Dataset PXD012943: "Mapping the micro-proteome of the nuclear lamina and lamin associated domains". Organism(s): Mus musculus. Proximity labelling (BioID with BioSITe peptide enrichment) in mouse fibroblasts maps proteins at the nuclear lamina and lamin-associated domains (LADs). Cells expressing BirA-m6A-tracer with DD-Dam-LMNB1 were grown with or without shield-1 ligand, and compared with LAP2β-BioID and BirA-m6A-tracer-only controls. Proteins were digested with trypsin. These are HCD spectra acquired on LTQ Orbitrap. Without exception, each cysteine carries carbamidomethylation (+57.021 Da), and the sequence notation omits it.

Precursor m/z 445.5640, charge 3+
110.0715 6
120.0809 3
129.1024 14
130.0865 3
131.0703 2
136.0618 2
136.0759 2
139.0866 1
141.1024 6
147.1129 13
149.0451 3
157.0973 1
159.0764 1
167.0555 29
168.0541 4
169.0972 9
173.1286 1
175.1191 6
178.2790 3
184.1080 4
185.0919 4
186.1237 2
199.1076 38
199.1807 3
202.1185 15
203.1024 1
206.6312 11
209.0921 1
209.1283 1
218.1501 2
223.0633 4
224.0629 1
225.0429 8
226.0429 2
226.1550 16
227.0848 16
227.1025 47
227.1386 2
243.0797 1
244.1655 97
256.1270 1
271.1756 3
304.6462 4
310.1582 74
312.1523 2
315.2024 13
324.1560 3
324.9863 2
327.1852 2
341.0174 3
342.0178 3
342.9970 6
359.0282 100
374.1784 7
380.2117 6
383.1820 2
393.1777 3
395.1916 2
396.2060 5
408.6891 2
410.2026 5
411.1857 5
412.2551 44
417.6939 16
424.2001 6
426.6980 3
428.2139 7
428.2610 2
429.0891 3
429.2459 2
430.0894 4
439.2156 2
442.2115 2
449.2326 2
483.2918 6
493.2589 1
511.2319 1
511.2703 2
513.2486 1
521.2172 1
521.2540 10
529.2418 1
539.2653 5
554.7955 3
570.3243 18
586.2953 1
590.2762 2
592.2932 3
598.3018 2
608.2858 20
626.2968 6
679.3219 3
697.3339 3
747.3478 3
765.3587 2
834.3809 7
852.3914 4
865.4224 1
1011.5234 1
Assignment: PEPSK(bio)SAPAPK (90%)
Modified residues: biotinylation on K5 | Calculated monoisotopic mass: 1333.6700 Da | Error: +0.1 ppm | Share of listed intensity explained: 52% | Bonds covered: 9 of 10 | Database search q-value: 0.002 | Observed mass: 1333.670 Da | Order not shown by the fragments: P1-E2
Identified fragments:
244.17  y2
227.10  b2
412.26  y4
199.11  a2
570.32  y6
226.16  y2-H2O
417.69  b6-H2O^2
129.10  y1-H2O
147.11  y1
315.20  y3
206.63  y4^2
521.25  internal PSK(bio)-H2O
169.10  internal AP
374.18  b5-H2O^2
834.38  b6-H2O
141.10  internal AP-CO
626.30  internal PSK(bio)S
424.20  internal SK(bio)-H2O
483.29  y5
539.27  internal PSK(bio)
411.19  b4
185.09  internal PS
852.39  b6
130.09  y1-NH3
426.70  b6^2
697.33  internal PSK(bio)SA
393.18  b4-H2O
324.16  b3
747.35  b5-H2O
554.80  y9^2
442.21  internal SK(bio)
383.18  b5^2
765.36  b5
227.14  y2-NH3
511.23  internal SK(bio)S-H2O
209.09  b2-H2O
1011.52  y8
159.08  internal SA
157.10  internal PS-CO
513.25  internal K(bio)SA
529.24  internal SK(bio)S
256.13  internal SAP